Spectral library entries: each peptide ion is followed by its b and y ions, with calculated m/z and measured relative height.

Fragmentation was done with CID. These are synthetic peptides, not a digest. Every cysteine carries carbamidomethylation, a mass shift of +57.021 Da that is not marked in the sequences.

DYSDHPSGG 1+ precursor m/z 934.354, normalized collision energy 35
> peak 317.146 3 (y4)
> peak 454.204 7 (y5)
> peak 569.231 3 (y6)
> peak 618.215 100 (b5)
> peak 656.263 14 (y7)
> peak 715.268 9 (b6)
> peak 802.300 10 (b7)
> peak 819.327 46 (y8)
> peak 859.322 8 (b8)

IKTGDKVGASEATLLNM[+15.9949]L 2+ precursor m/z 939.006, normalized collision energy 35
> peak 279.137 4 (y2)
> peak 393.180 15 (y3)
> peak 400.255 2 (b4)
> peak 506.264 12 (y4)
> peak 515.282 19 (b5)
> peak 543.793 4 (b11^2+)
> peak 619.348 10 (y5)
> peak 629.836 4 (b13^2+)
> peak 643.377 15 (b6)
> peak 686.378 8 (b14^2+)
> peak 720.396 10 (y6)
> peak 739.382 6 (y14^2+)
> peak 742.446 35 (b7)
> peak 767.893 8 (y15^2+)
> peak 791.433 12 (y7)
> peak 799.467 42 (b8)
> peak 818.417 10 (y16^2+)
> peak 870.504 25 (b9)
> peak 873.459 100 (b17^2+)
> peak 882.464 33 (y17^2+)
> peak 920.476 67 (y8)
> peak 957.536 10 (b10)
> peak 1007.508 8 (y9)
> peak 1078.545 4 (y10)
> peak 1086.579 23 (b11)
> peak 1135.566 12 (y11)
> peak 1157.616 27 (b12)
> peak 1234.635 17 (y12)
> peak 1258.664 29 (b13)
> peak 1362.730 21 (y13)
> peak 1371.748 52 (b14)
> peak 1484.832 54 (b15)
> peak 1534.778 6 (y15)
> peak 1598.875 10 (b16)
> peak 1635.826 12 (y16)

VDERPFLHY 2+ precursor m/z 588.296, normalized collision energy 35
> peak 319.140 9 (y2)
> peak 416.727 5 (y6^2+)
> peak 432.224 1 (y3)
> peak 481.248 100 (y7^2+)
> peak 497.759 34 (b8^2+)
> peak 500.246 3 (b4)
> peak 538.762 1 (y8^2+)
> peak 579.293 8 (y4)
> peak 676.345 4 (y5)
> peak 744.367 2 (b6)
> peak 857.452 27 (b7)
> peak 994.510 1 (b8)

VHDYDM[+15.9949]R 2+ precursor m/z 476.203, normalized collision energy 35
> peak 175.119 1 (y1)
> peak 237.135 58 (b2)
> peak 258.116 28 (b4^2+)
> peak 322.154 92 (y2)
> peak 352.162 18 (b3)
> peak 389.147 2 (b6^2+)
> peak 426.669 97 (y6^2+)
> peak 437.181 8 (y3)
> peak 515.225 3 (b4)
> peak 600.245 23 (y4)
> peak 630.252 93 (b5)
> peak 715.272 100 (y5)
> peak 777.287 1 (b6)
> peak 852.331 1 (y6)

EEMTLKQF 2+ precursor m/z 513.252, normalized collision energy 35
> peak 166.086 15 (y1)
> peak 259.092 9 (b2)
> peak 294.145 14 (y2)
> peak 366.683 2 (b6^2+)
> peak 384.210 12 (y6^2+)
> peak 390.133 13 (b3)
> peak 422.240 100 (y3)
> peak 430.713 3 (b7^2+)
> peak 448.731 57 (y7^2+)
> peak 491.181 14 (b4)
> peak 535.324 24 (y4)
> peak 604.265 11 (b5)
> peak 636.372 27 (y5)
> peak 732.360 9 (b6)
> peak 767.412 16 (y6)
> peak 860.418 17 (b7)

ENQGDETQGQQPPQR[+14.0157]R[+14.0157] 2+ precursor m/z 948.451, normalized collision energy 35
> peak 497.781 2 (y8^2+)
> peak 544.200 1 (b5)
> peak 561.810 2 (y9^2+)
> peak 584.363 1 (y4)
> peak 612.334 22 (y10^2+)
> peak 676.855 100 (y11^2+)
> peak 681.415 7 (y5)
> peak 734.369 4 (y12^2+)
> peak 762.879 3 (y13^2+)
> peak 809.474 2 (y6)
> peak 826.909 5 (y14^2+)
> peak 883.930 38 (y15^2+)
> peak 902.349 4 (b8)
> peak 1087.429 1 (b10)
> peak 1215.487 2 (b11)
> peak 1707.768 4 (b15)

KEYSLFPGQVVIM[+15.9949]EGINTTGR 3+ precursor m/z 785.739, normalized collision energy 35
> peak 232.140 3 (y2)
> peak 333.188 8 (y3)
> peak 359.696 1 (y7^2+)
> peak 384.700 2 (b6^2+)
> peak 421.208 2 (b3)
> peak 424.217 1 (y8^2+)
> peak 433.226 1 (b7^2+)
> peak 434.236 15 (y4)
> peak 497.735 7 (y9^2+)
> peak 508.240 3 (b4)
> peak 525.766 2 (b9^2+)
> peak 548.279 47 (y5)
> peak 554.277 14 (y10^2+)
> peak 575.301 18 (b10^2+)
> peak 603.811 8 (y11^2+)
> peak 621.324 22 (b5)
> peak 624.835 13 (b11^2+)
> peak 653.345 6 (y12^2+)
> peak 661.363 18 (y6)
> peak 681.377 18 (b12^2+)
> peak 717.375 4 (y13^2+)
> peak 718.384 51 (y7)
> peak 745.885 7 (y14^2+)
> peak 754.895 17 (b13^2+)
> peak 768.393 100 (b6)
> peak 794.412 26 (y15^2+)
> peak 819.416 28 (b14^2+)
> peak 847.427 39 (y8)
> peak 865.445 5 (b7)
> peak 867.946 23 (y16^2+)
> peak 904.469 40 (b16^2+)
> peak 922.467 2 (b8)
> peak 924.488 3 (y17^2+)
> peak 961.490 26 (b17^2+)
> peak 968.004 4 (y18^2+)
> peak 994.462 39 (y9)
> peak 1012.014 21 (b18^2+)
> peak 1049.536 2 (y19^2+)
> peak 1050.526 8 (b9)
> peak 1062.538 24 (b19^2+)
> peak 1091.048 14 (b20^2+)
> peak 1107.546 31 (y10)
> peak 1114.057 4 (y20^2+)
> peak 1149.594 12 (b10)
> peak 1206.615 11 (y11)
> peak 1248.662 15 (b11)
> peak 1305.683 2 (y12)
> peak 1361.746 6 (b12)
> peak 1508.782 1 (b13)

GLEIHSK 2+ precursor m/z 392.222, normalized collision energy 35
> peak 147.113 2 (y1)
> peak 171.113 32 (b2)
> peak 234.145 16 (y2)
> peak 300.155 10 (b3)
> peak 307.169 10 (y5^2+)
> peak 363.711 10 (y6^2+)
> peak 371.204 15 (y3)
> peak 413.239 1 (b4)
> peak 484.288 38 (y4)
> peak 550.298 14 (b5)
> peak 613.330 100 (y5)
> peak 637.330 4 (b6)